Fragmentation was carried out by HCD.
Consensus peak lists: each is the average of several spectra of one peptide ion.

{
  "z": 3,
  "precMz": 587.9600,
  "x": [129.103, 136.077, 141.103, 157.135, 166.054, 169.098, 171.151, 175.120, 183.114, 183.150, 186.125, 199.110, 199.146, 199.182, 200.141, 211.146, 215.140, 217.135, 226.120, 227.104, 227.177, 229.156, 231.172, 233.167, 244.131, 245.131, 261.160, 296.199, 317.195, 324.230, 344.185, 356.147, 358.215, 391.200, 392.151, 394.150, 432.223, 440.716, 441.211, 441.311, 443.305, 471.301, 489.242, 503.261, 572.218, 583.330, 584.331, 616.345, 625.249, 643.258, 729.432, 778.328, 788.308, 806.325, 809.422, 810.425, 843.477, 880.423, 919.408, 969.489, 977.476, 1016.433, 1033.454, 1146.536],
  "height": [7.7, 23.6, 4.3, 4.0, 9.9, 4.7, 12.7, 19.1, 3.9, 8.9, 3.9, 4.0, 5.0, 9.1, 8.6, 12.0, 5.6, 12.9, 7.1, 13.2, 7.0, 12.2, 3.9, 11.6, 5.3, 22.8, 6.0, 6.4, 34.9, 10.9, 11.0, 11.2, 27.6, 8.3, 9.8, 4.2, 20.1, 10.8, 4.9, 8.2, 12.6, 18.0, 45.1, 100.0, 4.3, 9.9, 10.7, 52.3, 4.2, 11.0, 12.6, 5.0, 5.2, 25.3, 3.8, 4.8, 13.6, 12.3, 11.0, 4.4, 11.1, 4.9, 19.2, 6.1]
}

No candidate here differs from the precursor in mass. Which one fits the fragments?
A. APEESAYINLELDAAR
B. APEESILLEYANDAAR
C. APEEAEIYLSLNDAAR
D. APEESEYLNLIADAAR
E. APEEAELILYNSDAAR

Option D: APEESEYLNLIADAAR. Totals of matched b and y ions: 4 for A, 4 for B, 4 for C, 13 for D and 4 for E.

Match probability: 0.99
Identified fragments:
mz,ion
136.077,Y immonium
141.103,a2
169.098,b2
175.120,y1
199.110,internal PE-CO
199.182,internal LI-CO
227.104,internal PE
227.177,internal LI
317.195,y3
356.147,internal PEE
391.200,internal YLN
432.223,y4
503.261,y5
572.218,internal PEESE
616.345,y6
625.249,b6-H2O
643.258,b6
729.432,y7
778.328,a7
788.308,b7-H2O
806.325,b7
843.477,y8
919.408,b8
1016.433,b9-NH3
1033.454,b9
1146.536,b10